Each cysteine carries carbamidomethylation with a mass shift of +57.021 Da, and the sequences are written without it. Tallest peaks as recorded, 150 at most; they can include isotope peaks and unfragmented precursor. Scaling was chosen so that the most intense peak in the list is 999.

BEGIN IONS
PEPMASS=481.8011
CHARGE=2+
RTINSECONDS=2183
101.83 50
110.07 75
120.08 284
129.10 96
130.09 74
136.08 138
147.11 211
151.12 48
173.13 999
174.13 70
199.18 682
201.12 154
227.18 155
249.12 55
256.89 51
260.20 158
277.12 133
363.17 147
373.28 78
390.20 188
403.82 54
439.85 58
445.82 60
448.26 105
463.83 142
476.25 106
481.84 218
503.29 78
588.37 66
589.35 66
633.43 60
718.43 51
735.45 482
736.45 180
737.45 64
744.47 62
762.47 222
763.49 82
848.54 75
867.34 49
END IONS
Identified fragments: 147.11 is y1, 260.20 is y2, 373.28 is y3, 633.43 is y5, 762.47 is y6, 201.12 is b2, 129.10 is y1-H2O, 130.09 is y1-NH3, 744.47 is y6-H2O, 173.13 is a2, 199.18 is int. II-CO, 227.18 is int. II, 249.12 is int. EF-CO, 277.12 is int. EF, 390.20 is int. IEF, 503.29 is int. IEFI, 120.08 is F immonium, 174.13 is a2 M+1
Match: SIEFIIIK
Probability correct: 98%
Also possible: n/a
Intensity explained: 61% | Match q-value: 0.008 | Neutral mass: 961.588 Da | Order taken from the database: S1-I2, F4-I5

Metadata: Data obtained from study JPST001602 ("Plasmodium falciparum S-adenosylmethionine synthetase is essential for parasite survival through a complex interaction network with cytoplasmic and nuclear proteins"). Conditions of this sample: organism: Plasmodium falciparum; strain: NF54; extract: streptavidin pull-down of biotinylated proteins; method: nanoLC-MS/MS Orbitrap Exploris 480 DDA positive mode. Proteins were digested with trypsin. The method of fragmentation was HCD.